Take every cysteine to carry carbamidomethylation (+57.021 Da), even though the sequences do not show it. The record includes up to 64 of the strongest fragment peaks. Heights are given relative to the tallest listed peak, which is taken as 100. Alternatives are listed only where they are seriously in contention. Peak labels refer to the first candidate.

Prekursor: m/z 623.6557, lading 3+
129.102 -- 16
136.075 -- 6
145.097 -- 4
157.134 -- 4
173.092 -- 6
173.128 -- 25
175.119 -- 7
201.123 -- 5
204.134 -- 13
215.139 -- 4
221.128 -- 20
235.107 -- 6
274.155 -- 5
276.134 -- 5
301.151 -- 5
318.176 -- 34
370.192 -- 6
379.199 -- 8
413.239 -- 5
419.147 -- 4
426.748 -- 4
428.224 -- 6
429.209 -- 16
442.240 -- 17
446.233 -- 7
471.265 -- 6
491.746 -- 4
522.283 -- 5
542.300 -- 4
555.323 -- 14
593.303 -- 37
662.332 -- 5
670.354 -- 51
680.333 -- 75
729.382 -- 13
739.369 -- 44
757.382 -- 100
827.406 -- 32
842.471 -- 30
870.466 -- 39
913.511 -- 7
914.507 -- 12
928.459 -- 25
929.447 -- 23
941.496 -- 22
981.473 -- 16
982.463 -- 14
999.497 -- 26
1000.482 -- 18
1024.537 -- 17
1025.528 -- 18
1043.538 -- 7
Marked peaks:
| m/z | ion |
|---|---|
| 129.102 | y1-H2O |
| 145.097 | internal AT-CO |
| 173.092 | internal AT |
| 173.128 | internal SI-CO |
| 201.123 | internal SI |
| 204.134 | y2 |
| 235.107 | internal FS |
| 276.134 | internal FQ |
| 301.151 | y3-NH3 |
| 318.176 | y3 |
| 370.192 | b7-H2O²⁺ |
| 379.199 | b7²⁺ |
| 428.224 | y4-H2O |
| 429.209 | y4-NH3 |
| 442.240 | b4 |
| 446.233 | y4 |
| 471.265 | b9²⁺ |
| 555.323 | b5 |
| 593.303 | y5 |
| 662.332 | y6-H2O |
| 670.354 | b6 |
| 680.333 | y6 |
| 739.369 | b7-H2O |
| 757.382 | b7 |
| 827.406 | y7 |
| 842.471 | a8 |
| 870.466 | b8 |
| 913.511 | a9 |
| 928.459 | y8 |
| 941.496 | b9 |
| 981.473 | y9-H2O |
| 982.463 | y9-NH3 |
| 999.497 | y9 |
| 1024.537 | b10-H2O |
| 1025.528 | b10-NH3 |
Best match: RVGELDSIATFSFQNGK
Reliability: secure
Other candidates: none
Modified residues: none | Monoisotopic mass: 1867.9428 Da | Precursor error: +1.3 ppm | Explained intensity: 84% | Backbone bonds with an ion: 12 of 16 | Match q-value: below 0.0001 | Precursor neutral mass: 1867.945 Da | Order not shown by the fragments: R1-E4, G16-K17

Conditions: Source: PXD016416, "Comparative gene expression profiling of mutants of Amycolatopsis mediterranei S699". Biological source: Amycolatopsis mediterranei S699. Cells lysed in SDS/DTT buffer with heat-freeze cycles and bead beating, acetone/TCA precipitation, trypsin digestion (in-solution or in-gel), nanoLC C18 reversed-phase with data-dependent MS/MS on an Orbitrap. Proteolysis was carried out with trypsin. Run on Q Exactive.